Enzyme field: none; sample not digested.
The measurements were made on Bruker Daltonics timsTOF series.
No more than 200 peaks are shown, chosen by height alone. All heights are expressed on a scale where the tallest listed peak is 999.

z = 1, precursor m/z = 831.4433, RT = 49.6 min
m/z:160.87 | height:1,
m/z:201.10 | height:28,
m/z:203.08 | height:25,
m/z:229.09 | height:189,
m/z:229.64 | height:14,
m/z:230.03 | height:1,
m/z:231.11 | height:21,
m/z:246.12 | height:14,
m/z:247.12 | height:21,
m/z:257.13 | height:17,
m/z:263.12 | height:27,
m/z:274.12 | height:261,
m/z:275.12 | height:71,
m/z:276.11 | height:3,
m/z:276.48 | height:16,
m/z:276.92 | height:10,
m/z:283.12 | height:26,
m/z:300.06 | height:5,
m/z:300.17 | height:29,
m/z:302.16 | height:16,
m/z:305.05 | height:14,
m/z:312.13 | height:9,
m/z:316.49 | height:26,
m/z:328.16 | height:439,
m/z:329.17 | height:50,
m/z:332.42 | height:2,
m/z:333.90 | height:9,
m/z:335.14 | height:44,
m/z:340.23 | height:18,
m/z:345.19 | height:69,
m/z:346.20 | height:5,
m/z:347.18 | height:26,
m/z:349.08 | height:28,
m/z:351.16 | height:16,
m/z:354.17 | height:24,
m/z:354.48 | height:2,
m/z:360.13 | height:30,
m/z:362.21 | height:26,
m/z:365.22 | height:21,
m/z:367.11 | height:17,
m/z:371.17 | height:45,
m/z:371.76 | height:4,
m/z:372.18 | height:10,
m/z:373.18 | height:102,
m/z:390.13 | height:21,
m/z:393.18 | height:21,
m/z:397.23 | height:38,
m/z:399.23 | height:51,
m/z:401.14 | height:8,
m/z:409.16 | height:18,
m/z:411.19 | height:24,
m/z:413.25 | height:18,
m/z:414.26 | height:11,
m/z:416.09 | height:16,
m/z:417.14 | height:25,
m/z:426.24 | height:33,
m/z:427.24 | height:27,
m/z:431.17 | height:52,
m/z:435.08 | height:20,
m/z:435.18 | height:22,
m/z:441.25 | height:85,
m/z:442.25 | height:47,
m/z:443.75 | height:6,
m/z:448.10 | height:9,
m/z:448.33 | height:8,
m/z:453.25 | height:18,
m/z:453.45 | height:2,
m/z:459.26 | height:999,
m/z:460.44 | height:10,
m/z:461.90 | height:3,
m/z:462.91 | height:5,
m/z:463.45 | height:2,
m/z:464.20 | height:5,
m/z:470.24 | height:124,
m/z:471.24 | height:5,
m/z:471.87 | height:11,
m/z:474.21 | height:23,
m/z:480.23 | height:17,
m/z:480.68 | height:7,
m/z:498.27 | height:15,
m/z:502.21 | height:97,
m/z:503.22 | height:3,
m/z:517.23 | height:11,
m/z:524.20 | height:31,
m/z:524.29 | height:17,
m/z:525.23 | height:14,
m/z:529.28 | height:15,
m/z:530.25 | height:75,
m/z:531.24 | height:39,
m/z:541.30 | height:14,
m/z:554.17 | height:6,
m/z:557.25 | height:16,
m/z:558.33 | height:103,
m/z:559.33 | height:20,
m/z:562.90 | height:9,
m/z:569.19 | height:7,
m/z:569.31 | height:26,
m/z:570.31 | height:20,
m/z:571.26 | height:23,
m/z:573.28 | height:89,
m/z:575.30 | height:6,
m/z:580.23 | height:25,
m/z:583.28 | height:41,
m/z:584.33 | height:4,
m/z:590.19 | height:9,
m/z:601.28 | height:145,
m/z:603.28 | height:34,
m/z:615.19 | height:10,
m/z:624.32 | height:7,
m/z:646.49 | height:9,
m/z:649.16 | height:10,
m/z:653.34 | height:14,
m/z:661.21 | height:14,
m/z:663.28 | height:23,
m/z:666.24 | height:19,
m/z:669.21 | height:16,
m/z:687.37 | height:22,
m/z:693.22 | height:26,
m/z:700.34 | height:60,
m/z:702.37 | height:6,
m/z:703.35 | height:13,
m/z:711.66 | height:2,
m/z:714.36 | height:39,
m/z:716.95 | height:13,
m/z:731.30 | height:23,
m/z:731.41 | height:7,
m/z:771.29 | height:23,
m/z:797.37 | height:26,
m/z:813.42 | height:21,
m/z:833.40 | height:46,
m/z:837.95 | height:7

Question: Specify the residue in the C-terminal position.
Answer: Leucine or isoleucine, symbol L/I.

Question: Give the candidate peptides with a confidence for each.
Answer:
1) MAAVPMVL | confident, 99%

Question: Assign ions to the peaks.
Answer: 459.26 y4, 328.16 internal VPM, 274.12 b3, 229.09 internal PM, 601.28 b6, 470.24 b5, 558.33 y5, 373.18 b4, 573.28 a6, 441.25 y4-H2O, 275.12 b3+i, 345.19 a4, 700.34 b7, 329.17 internal VPM+i, 442.25 a5, 201.10 internal PM-CO, 362.21 y3, 203.08 b2, 813.42 precursor-H2O, 559.33 y5+i, 246.12 a3, 471.24 b5+i

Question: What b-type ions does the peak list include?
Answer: b2, b3, b4, b5, b6 and b7.

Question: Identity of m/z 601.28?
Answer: The peak at m/z 601.28 is assigned to b6, which represents the first 6 residues (MAAVPM), charge 1+.

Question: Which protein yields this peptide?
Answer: Interferon alpha-inducible protein 27, mitochondrial (IFI27, P40305), residues 44 to 51.

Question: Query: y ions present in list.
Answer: y3, y4 and y5.